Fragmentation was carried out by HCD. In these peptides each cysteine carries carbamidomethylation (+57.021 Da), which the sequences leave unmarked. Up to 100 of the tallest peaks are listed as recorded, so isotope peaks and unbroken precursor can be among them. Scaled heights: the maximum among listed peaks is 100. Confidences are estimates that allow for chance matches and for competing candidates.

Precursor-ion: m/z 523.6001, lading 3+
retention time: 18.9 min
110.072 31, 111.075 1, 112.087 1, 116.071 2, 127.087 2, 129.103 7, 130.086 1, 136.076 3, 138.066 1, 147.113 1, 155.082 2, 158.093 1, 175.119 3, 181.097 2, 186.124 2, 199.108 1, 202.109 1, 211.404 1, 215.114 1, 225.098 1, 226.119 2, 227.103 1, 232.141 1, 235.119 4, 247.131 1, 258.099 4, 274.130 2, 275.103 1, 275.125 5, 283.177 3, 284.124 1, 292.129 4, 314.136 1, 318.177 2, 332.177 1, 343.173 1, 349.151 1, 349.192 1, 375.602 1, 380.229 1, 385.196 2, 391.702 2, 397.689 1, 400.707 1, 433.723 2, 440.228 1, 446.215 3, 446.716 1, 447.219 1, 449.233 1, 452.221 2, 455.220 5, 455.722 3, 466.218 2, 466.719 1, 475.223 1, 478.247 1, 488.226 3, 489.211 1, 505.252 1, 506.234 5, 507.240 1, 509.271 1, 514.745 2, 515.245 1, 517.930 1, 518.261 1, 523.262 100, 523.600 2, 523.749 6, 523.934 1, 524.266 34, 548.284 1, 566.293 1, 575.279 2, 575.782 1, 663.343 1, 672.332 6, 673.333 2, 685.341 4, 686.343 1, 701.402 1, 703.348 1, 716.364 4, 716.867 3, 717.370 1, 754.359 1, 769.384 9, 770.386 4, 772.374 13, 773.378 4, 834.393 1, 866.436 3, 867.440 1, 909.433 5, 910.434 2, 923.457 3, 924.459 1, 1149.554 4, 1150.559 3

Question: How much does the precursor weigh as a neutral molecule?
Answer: Result 1567.778 Da; calc: (m/z − 1.00728) × 3.

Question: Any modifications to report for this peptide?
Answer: Reportable modification: yes; deamidation on Q6.

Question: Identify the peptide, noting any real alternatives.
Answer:
1) HPGKPQ(+0.98)GPPPQEGNK 0.99

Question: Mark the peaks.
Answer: 110.072 = imm. H, 769.384 = y7, 129.103 = y1-H2O, 672.332 = y6, 235.119 = b2, 716.364 = y14^2, 1149.554 = y11, 770.386 = y7 M+1, 685.341 = b7-H2O, 716.867 = y14^2 M+1, 866.436 = y8, 923.457 = y9, 1150.559 = y11 M+1, 283.177 = int(PGK), 673.333 = y6 M+1, 127.087 = int(PG-CO), 575.279 = y5, 523.600 = p^3, 186.124 = int(GK), 155.082 = int(PG), 274.130 = b3-H2O, 433.723 = y8^2, 226.119 = int(PQ), 318.177 = y3, 385.196 = y7^2, 391.702 = b8-H2O^2, 400.707 = b8^2, 717.370 = y14^2 M+2, 523.934 = p^3 M+1, 147.113 = y1, 227.103 = int(PQ(+0.98)), 343.173 = b7-H2O^2, 566.293 = int(PGKPQ(+0.98)G), 703.348 = b7, 509.271 = int(PGKPQ(+0.98)), 284.124 = int(PQ(+0.98)G), 867.440 = y8 M+1, 111.075 = imm. H M+1, 924.459 = y9 M+1, 130.086 = y1-NH3, 202.109 = b4-NH3^2, 449.233 = b9^2, 380.229 = int(PGKP), 199.108 = int(PQ(+0.98)-CO), 440.228 = b9-H2O^2, 686.343 = b7-H2O M+1

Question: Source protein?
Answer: Basic salivary proline-rich protein 3 (PRB3, Q04118), residues 284 to 298.

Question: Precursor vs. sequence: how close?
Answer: Taking 523.5987 as the calculated m/z, the error equals +2.7 ppm.

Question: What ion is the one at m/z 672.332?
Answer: That peak, m/z 672.332, is y6: the last 6 residues (PQEGNK), charge 1+.